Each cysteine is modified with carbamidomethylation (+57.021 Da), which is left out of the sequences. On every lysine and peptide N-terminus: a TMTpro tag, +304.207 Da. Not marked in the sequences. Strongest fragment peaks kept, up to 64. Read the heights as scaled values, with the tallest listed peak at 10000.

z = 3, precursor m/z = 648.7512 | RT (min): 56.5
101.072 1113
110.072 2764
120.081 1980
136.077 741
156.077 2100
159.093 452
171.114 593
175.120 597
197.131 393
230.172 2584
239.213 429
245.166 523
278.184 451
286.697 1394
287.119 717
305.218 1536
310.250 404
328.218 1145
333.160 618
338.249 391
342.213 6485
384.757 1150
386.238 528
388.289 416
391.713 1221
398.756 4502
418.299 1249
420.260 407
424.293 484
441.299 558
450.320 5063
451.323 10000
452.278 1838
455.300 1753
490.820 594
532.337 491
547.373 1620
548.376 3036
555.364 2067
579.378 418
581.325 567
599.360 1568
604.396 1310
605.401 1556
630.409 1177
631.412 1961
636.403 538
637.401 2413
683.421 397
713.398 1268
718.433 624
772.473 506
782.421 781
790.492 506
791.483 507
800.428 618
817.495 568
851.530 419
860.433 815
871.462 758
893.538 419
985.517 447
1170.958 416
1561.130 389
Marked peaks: y1 +K = 451.32; y2 +W = 637.40; y4 +TL = 851.53; y8^2+ = 631.41; b1 +L = 418.30; b2 +H = 555.36; b2^2+ = 278.18; b3 +Q = 683.42; b3^2+ = 342.21; b4^2+ +L = 398.76; b5^2+ +L = 455.30; b6^2+ +A = 490.82; immonium Q = 101.07; immonium H = 110.07; immonium W = 159.09; cleaved tag = 305.22
Matches:
1. LHQLLALTLWK (99%)
Molecular formula: C81[13C]14H156N18[15N]4O20; Monoisotopic mass: 1943.2217 Da; Precursor error: +5.2 ppm; Matched intensity: 45%; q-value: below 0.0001; Protein: Golgi to ER traffic protein 4 homolog (Get4, Q9D1H7); Position in protein: 145-155; Order taken from the database: T8-L9

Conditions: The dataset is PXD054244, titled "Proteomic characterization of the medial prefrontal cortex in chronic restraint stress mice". Derived from Mus musculus. Sample conditions: material: medial prefrontal cortex. The protein sample was treated with trypsin for digestion. Instrument used: Orbitrap Fusion Lumos.